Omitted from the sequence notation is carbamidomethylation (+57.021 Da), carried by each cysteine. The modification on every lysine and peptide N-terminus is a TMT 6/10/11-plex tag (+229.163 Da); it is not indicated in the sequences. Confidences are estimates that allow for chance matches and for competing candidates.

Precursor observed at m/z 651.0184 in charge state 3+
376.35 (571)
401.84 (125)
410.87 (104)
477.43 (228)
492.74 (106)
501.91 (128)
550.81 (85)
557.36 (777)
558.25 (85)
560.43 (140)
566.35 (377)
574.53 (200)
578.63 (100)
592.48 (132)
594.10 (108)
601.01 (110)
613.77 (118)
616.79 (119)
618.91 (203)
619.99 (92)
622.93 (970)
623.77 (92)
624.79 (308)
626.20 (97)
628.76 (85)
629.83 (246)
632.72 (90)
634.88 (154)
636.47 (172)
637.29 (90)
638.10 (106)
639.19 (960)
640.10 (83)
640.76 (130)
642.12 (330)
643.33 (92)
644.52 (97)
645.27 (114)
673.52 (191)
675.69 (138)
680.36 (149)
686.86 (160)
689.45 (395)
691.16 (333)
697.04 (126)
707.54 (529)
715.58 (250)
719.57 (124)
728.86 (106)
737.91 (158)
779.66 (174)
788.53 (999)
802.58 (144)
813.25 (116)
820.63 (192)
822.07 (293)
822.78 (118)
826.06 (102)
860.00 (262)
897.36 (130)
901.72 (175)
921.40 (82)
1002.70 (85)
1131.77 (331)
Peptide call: LDGTVWTEIDDTK
Estimated confidence: 99%
Mods: only the fixed ones | Molecular formula: C81[13C]8H141N17[15N]2O29 | Precursor error: -0.9 ppm | Bonds covered: 8 of 12 | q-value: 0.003 | Source protein: Disheveled-associated activator of morphogenesis 1 (Daam1, Q8BPM0) | Residues: 623-635 | Species: Mus musculus | Precursor neutral mass: 1950.033 Da | Stretches of unproven order: L1-V5
Fragment matches: y1 at 376.35 | y2 at 477.43 | y3 at 592.48 | y4 at 707.54 | y5 at 820.63 | y5^2 at 410.87 | y8^2 at 618.91 | b5 at 715.58 | b6 at 901.72 | b7 at 1002.70 | b7^2 at 501.91 | b8 at 1131.77 | b8^2 at 566.35 | b9^2 at 622.93 | b11^2 at 737.91 | b12^2 at 788.53 | y3-18 at 574.53 | y5-18 at 802.58 | b8-18^2 at 557.36 | b12-18^2 at 779.66 | p-18^3 at 645.27

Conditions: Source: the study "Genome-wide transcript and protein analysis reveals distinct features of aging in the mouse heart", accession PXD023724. This sample is of Mus musculus origin. Cross-sectional aging study of hearts from genetically diverse Diversity Outbred mice at 6, 12 and 18 months of age, combining transcriptome and TMT proteome data to find age-related changes and genetic loci modulating them. Ten mice of mixed age and sex were labelled per TMT 10-plex batch, and each batch was fractionated. Proteins were digested with trypsin. The instrument in this experiment was Orbitrap Fusion; ions were fragmented by CID. Fragments were measured at unit resolution, so match them within 0.5 m/z.